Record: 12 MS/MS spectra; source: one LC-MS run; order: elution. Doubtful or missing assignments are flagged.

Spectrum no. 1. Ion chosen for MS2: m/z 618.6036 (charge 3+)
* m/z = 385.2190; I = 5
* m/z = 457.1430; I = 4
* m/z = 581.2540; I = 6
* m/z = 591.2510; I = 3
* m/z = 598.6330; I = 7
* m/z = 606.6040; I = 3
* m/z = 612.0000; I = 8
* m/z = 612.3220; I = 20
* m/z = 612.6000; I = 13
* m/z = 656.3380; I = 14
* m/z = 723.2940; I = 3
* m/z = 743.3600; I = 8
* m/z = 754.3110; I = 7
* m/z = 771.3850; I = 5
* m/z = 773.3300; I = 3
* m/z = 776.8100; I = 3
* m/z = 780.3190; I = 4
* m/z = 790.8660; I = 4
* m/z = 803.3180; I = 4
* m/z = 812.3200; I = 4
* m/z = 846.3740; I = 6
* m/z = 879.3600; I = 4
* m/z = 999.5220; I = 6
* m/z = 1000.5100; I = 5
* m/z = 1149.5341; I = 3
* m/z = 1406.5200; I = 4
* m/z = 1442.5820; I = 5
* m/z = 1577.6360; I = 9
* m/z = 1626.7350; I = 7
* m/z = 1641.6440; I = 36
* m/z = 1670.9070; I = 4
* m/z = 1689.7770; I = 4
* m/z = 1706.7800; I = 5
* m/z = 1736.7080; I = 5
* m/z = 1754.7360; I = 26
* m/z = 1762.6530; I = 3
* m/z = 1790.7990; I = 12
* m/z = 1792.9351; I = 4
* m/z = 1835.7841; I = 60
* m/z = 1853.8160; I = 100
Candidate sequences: unknown

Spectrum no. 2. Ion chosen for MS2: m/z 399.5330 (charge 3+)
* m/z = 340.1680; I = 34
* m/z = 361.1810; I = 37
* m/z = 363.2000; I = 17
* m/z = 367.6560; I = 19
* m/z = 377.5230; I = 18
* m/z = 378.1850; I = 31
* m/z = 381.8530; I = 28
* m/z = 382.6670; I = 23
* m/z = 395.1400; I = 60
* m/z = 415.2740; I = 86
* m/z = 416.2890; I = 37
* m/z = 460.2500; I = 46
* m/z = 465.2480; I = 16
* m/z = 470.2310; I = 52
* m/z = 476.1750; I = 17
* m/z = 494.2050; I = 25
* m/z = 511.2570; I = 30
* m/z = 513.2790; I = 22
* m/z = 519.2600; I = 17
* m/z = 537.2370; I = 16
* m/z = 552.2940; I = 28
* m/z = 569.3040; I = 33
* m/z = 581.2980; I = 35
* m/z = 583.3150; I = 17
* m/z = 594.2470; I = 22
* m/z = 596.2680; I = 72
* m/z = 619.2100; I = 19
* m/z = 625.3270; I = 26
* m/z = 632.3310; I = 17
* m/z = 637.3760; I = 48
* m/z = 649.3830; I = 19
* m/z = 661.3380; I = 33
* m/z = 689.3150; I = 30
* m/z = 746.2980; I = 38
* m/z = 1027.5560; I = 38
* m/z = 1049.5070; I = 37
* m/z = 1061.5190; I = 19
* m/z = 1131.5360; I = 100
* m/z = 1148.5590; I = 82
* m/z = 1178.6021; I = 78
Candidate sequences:
1) RQLDSIVGER plus an aluminium ion in place of three protons (+23.958 Da), site not determined [40%]
Explained peaks:
  361.1810 y3
  460.2500 y4
  537.2370 b4

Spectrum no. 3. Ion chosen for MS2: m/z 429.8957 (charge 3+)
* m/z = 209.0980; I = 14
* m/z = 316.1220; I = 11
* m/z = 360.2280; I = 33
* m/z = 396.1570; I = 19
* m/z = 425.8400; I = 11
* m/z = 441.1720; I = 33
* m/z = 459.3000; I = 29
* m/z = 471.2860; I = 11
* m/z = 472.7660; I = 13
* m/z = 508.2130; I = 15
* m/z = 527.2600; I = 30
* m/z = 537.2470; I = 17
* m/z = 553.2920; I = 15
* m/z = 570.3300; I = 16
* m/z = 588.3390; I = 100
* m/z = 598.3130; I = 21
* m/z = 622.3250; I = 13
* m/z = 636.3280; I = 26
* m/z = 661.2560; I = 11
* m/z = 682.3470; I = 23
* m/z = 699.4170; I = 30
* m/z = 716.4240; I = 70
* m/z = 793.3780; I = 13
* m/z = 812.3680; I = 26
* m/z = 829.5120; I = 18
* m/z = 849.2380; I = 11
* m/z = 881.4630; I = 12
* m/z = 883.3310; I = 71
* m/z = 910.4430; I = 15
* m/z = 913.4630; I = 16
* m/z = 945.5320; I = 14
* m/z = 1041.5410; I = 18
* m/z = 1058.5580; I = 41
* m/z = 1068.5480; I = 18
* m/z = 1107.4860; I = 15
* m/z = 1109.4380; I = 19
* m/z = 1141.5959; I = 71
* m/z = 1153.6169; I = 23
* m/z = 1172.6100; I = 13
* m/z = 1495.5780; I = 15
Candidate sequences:
1) QTNDLKEVVNK [90%]
Explained peaks:
  360.2280 y3
  441.1720 b4-H2O
  459.3000 y4
  472.7660 y8(2+)
  570.3300 y5-H2O
  588.3390 y5
  682.3470 b6-H2O
  699.4170 y6-NH3
  716.4240 y6
  812.3680 b7-NH3
  829.5120 y7
  1041.5410 y9-NH3
  1141.5959 b10

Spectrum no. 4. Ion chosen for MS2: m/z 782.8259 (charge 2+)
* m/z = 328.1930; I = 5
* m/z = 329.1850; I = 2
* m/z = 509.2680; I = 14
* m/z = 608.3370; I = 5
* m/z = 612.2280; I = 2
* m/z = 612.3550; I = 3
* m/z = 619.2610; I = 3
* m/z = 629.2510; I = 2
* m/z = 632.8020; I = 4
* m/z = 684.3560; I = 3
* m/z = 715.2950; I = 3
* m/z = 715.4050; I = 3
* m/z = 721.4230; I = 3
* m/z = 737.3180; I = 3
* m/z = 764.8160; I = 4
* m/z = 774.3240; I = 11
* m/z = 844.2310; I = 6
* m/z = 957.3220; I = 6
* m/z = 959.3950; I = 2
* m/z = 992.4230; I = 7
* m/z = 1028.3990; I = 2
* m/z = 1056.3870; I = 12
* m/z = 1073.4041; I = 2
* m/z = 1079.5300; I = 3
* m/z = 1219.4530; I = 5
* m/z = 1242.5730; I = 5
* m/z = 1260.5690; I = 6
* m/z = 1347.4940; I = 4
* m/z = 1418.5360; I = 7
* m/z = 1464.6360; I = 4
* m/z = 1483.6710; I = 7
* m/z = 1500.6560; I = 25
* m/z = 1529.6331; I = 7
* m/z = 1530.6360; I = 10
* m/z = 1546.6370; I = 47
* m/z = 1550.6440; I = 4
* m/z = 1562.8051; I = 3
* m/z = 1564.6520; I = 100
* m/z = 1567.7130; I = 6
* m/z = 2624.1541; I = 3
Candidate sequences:
1) AKQ(+0.98)YM(+15.99)EEENYDK [35%]
2) AKQYM(+15.99)EEEN(+0.98)YDK [5%]
Explained peaks for the leading candidate:
  329.1850 b3
  774.3240 p-NH3(2+)
  1056.3870 y8-NH3
  1073.4041 y8
  1219.4530 y9-NH3
  1347.4940 y10-H2O
  1418.5360 b11
  1564.6520 p

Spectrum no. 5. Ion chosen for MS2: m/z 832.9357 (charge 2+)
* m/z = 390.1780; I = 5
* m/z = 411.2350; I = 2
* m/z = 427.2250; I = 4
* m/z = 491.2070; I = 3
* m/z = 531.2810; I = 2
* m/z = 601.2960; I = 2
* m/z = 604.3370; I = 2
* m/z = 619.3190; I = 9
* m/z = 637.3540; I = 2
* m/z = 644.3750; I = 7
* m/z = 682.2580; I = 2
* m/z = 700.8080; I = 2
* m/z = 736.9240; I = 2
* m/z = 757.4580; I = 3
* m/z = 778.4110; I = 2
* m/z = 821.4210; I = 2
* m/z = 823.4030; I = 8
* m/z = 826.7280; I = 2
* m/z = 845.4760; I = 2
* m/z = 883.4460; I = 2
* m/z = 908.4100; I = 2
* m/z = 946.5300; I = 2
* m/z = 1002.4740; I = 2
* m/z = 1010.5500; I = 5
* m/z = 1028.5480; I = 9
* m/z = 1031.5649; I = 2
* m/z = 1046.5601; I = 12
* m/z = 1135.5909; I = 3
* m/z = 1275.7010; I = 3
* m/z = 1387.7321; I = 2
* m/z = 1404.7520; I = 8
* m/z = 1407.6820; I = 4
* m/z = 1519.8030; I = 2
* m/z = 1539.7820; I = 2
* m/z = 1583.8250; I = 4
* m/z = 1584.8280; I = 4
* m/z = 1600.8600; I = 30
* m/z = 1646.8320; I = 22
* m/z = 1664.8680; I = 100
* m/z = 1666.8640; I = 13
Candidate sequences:
1) M(+15.99)LETKW(+15.99)SLLQQQK [75%]
Explained peaks:
  531.2810 y4
  601.2960 b5-H2O
  619.3190 b5
  644.3750 y5
  757.4580 y6
  908.4100 b7
  1028.5480 y8-H2O
  1046.5601 y8
  1275.7010 y10
  1387.7321 y11-NH3
  1404.7520 y11
  1664.8680 p

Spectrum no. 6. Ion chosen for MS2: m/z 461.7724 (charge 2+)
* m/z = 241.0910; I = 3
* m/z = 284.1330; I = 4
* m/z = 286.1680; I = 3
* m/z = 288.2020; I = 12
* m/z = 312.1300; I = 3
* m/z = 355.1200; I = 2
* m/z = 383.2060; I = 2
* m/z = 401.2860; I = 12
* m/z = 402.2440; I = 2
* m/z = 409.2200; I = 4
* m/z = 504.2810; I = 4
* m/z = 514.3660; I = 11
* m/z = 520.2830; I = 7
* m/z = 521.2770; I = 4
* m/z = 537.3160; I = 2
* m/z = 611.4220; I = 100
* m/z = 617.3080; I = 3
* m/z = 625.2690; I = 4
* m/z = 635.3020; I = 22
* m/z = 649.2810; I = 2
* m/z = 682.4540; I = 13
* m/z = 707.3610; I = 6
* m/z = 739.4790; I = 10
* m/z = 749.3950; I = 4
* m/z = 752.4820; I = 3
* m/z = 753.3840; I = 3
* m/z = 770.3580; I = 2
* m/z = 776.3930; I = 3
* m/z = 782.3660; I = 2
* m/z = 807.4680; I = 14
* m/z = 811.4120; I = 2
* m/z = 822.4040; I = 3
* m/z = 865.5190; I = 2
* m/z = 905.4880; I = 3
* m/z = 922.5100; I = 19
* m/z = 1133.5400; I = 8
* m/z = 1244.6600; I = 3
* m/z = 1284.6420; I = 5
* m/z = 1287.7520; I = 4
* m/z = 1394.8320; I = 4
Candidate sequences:
1) GGS(-18.01)GAPILLR [85%]
Explained peaks:
  241.0910 b4
  284.1330 a5
  288.2020 y2
  312.1300 b5
  401.2860 y3
  514.3660 y4
  611.4220 y5
  682.4540 y6
  739.4790 y7
  865.5190 y9

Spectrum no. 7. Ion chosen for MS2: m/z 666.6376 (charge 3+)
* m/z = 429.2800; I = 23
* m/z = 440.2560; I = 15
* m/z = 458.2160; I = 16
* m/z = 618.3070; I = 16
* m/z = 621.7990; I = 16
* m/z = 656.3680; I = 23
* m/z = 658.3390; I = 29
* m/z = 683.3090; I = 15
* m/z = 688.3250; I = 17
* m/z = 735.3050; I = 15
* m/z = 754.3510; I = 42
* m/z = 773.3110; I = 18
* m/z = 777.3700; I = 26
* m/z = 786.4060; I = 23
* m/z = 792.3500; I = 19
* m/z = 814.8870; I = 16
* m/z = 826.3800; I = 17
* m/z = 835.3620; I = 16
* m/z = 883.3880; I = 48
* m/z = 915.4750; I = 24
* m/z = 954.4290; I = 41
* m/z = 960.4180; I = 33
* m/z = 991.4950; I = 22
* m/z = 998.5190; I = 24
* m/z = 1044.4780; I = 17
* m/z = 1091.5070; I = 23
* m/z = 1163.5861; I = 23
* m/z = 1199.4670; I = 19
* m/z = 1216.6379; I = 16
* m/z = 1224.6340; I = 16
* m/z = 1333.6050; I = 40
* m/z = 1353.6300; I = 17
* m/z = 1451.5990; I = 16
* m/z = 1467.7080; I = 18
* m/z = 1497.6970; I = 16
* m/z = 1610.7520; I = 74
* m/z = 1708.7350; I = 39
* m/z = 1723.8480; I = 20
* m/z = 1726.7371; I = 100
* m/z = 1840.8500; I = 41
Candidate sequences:
1) ASLGSLEGEAEAEASS(+79.97)PKGK [80%]
2) ASLGSLEGEAEAEAS(+79.97)SPKGK [5%]
Explained peaks for the leading candidate:
  429.2800 y4
  621.7990 y13-H3PO4(2+)
  656.3680 y7-H3PO4
  658.3390 b7
  683.3090 y6
  735.3050 y14(2+)
  754.3510 y7
  814.8870 y17-H3PO4(2+)
  826.3800 b9-H2O
  835.3620 y16(2+)
  883.3880 y8
  954.4290 y9
  1044.4780 b11
  1451.5990 y14-H2O
  1708.7350 y17-H2O
  1726.7371 y17

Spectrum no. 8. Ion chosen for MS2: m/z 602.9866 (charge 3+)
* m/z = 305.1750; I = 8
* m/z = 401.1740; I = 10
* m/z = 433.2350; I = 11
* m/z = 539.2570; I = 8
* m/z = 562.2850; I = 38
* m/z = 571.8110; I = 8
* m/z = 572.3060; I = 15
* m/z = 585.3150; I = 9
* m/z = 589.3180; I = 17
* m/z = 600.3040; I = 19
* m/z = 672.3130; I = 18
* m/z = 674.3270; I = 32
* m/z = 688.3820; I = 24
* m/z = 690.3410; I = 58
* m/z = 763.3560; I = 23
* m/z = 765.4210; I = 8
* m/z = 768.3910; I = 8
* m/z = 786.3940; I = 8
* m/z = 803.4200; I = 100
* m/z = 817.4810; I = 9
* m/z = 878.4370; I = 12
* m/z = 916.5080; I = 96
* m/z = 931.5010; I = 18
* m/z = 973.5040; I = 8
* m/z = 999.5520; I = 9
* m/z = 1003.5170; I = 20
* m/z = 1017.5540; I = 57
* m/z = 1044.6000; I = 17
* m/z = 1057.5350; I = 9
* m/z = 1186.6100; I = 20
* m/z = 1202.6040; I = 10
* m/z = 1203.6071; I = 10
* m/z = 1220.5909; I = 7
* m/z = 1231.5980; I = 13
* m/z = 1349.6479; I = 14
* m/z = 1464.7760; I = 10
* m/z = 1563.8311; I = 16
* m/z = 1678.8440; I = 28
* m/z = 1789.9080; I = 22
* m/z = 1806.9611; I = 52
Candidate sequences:
1) KDVDAAYLN(+0.98)KVELEAK [95%]
Explained peaks:
  572.3060 a6
  589.3180 y5
  600.3040 b6
  688.3820 y6
  763.3560 b7
  786.3940 b14-H2O(2+)
  931.5010 y8
  1044.6000 y9
  1464.7760 y13
  1563.8311 y14
  1678.8440 y15

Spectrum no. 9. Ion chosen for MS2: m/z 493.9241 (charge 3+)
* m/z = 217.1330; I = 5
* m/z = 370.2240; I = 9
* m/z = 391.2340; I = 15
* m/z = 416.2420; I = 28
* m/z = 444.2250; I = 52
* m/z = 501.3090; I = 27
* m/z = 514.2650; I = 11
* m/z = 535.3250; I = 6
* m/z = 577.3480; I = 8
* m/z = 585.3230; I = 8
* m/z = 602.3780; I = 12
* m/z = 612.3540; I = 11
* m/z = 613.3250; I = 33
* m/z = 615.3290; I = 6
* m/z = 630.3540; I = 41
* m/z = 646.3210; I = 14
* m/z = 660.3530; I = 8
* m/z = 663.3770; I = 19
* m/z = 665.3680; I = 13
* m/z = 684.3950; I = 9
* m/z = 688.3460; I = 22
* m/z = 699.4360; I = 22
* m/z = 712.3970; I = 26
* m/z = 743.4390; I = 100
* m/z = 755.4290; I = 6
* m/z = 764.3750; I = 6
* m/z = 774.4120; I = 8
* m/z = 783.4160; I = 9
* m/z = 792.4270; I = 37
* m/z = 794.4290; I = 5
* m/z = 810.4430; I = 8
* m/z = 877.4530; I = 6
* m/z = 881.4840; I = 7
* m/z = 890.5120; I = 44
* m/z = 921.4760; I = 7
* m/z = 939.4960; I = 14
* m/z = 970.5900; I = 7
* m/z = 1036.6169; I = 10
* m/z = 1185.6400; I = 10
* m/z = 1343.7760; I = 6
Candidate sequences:
1) QS(-18.01)VFPFESGKPFK [35%]
Explained peaks:
  391.2340 y3
  444.2250 b4
  646.3210 PFESGK internal
  660.3530 a6
  663.3770 y6
  688.3460 b6
  774.4120 y7-H2O
  792.4270 y7
  921.4760 y8-H2O
  939.4960 y8

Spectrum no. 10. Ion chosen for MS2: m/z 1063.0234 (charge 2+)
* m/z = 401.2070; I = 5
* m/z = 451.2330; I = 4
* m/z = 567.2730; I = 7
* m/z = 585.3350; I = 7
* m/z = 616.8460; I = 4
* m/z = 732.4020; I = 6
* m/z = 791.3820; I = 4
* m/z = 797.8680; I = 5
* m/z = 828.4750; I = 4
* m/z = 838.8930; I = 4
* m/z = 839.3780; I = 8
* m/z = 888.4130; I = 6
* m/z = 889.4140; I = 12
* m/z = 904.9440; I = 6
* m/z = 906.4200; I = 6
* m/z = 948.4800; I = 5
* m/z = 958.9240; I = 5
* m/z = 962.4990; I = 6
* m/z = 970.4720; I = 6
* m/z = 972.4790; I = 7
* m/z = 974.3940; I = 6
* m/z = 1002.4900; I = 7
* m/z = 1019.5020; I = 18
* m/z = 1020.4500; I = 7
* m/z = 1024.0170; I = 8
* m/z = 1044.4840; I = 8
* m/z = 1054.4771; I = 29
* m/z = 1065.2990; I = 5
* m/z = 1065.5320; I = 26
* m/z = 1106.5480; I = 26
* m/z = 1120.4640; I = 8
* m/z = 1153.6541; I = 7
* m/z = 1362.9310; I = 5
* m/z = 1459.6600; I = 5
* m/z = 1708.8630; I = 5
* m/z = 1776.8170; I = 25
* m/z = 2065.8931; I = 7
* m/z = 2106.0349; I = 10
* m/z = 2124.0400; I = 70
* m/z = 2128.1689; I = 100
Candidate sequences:
1) ALSEIAGM(+31.99)TLPYDTLDQVR [40%]
Explained peaks:
  401.2070 b4
  585.3350 b6
  797.8680 y14-NH3(2+)
  888.4130 b9-H2O
  906.4200 b9
  1019.5020 b10
  1106.5480 y9

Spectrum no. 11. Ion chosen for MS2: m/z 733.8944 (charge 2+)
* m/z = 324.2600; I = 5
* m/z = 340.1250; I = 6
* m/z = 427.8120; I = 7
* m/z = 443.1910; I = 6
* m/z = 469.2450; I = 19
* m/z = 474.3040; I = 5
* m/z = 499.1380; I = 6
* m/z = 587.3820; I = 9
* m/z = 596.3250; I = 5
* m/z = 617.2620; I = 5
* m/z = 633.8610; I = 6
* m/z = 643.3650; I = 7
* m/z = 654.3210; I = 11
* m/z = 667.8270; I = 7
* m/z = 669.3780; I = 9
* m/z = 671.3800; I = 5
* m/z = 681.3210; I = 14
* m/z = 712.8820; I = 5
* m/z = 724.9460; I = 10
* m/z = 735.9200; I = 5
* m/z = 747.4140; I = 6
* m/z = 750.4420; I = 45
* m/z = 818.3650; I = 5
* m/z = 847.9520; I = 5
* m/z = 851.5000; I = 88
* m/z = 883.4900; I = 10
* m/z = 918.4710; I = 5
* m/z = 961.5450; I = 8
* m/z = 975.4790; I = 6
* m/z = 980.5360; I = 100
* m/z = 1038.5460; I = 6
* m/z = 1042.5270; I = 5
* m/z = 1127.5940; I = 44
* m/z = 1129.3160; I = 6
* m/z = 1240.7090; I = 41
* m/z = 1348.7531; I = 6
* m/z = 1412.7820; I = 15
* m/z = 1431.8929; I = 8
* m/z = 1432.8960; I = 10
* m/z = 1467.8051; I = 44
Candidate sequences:
1) EPLFETYLSVLR [99%]
Explained peaks:
  469.2450 b4-H2O
  474.3040 y4
  587.3820 y5
  669.3780 y11(2+)
  750.4420 y6
  851.5000 y7
  975.4790 b8-H2O
  980.5360 y8
  1127.5940 y9
  1240.7090 y10

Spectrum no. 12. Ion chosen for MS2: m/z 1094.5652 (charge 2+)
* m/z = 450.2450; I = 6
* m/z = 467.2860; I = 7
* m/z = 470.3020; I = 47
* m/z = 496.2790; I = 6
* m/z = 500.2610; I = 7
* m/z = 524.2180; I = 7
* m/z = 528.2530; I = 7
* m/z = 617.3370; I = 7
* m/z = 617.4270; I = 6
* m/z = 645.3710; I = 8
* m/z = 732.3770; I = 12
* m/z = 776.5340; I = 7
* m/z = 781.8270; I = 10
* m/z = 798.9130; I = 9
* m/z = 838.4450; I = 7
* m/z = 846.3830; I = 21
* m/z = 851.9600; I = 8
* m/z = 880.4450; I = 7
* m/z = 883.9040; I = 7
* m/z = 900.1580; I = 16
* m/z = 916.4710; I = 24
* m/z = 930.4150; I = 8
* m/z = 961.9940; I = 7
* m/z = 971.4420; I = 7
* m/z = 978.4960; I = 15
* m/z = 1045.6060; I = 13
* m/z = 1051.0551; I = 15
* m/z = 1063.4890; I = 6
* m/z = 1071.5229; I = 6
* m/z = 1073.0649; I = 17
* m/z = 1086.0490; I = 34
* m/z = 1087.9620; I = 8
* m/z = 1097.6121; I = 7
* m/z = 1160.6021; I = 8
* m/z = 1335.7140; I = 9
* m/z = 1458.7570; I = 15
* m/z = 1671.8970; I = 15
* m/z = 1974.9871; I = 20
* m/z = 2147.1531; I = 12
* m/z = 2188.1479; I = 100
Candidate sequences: unknown

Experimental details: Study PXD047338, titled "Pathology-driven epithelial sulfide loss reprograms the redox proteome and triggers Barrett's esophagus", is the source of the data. In terms of species, the sample is from Homo sapiens. Sample details: material: esophageal biopsy. The digestion used trypsin. Mass spectrometer used: timsTOF Pro 2.